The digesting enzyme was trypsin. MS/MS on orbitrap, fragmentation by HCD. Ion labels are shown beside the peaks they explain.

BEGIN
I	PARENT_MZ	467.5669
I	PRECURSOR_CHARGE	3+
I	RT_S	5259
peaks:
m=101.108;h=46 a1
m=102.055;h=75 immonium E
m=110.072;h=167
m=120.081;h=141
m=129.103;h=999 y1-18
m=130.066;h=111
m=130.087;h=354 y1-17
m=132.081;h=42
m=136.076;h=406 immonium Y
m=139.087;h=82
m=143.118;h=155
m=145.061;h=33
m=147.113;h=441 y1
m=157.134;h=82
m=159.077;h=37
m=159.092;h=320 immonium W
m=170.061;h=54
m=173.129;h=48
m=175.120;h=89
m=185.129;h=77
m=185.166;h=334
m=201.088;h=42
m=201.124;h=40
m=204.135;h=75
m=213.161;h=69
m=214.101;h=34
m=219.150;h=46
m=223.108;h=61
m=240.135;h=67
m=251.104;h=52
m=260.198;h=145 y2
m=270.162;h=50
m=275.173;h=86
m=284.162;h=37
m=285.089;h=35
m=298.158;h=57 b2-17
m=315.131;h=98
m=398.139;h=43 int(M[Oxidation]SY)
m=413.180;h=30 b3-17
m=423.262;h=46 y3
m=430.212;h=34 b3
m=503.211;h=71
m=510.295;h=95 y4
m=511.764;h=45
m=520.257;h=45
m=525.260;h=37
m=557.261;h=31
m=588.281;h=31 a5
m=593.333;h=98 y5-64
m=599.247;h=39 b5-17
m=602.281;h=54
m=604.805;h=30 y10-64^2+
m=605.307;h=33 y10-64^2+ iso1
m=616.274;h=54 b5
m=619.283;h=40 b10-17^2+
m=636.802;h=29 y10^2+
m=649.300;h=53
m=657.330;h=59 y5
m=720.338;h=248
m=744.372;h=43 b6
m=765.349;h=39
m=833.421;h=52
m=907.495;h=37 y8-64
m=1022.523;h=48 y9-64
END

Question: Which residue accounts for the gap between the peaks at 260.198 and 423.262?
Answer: Measured gap 163.064 versus residue mass 163.063: a match to tyrosine (Y).

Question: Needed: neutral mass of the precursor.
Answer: Mass (neutral) 1399.679 Da, computed as (m/z − 1.00728) × 3.

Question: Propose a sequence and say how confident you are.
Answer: KWN[Deamidated]GEKM[Oxidation]SYLK (98%)

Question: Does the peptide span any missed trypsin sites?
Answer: 2 missed, following K1 and K6.

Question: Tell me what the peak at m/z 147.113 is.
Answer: The peak at m/z 147.113 is y1: the last residue (K), charge 1+.

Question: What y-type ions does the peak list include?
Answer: y1, y2, y3, y4, y5 and y10.

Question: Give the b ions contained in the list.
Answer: b3, b5 and b6.